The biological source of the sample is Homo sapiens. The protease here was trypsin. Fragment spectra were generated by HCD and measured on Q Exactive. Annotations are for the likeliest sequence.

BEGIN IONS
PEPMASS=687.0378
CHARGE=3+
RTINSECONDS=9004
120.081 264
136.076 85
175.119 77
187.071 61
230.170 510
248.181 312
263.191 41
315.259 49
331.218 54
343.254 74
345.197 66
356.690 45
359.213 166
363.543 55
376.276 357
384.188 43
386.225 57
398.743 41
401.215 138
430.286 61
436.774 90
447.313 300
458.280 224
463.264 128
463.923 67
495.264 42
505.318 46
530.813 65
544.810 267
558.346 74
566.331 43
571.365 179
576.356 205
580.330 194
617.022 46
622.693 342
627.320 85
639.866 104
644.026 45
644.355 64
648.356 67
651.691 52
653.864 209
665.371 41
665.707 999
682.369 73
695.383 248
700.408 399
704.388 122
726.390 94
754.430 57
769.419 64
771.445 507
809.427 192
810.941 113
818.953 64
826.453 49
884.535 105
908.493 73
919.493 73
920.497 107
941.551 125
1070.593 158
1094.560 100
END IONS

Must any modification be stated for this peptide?
Yes. Mods: a TMT 6/10/11-plex tag on the N-terminus and oxidation on M10.

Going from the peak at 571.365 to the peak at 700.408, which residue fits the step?
The match is glutamate (E): gap 129.043, residue mass 129.043.

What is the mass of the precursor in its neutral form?
(m/z − 1.00728) × 3 = 2058.092 Da.

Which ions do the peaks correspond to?
230.170 intact tag
331.218 a1
359.213 b1
384.188 y3-NH3
401.215 y3
430.286 a2
458.280 b2
463.264 y8-CH4SO++
495.264 y8++
571.365 b3
627.320 y5-NH3
665.707 p-CH4SO+++
700.408 b4
726.390 y6-NH3
771.445 b5
826.453 y7-CH4SO
884.535 b6
941.551 b7
1070.593 b8

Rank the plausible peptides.
1. (tmt)-EVLEALGEVM(ox)VSRPRE, very strong

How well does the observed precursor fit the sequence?
Against the calculated m/z of 687.0400, the error is -3.2 ppm.

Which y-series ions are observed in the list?
y3 and y8.

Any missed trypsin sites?
Cleavage was missed after R15, for a total of 1.

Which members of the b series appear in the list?
b1, b2, b3, b4, b5, b6, b7 and b8.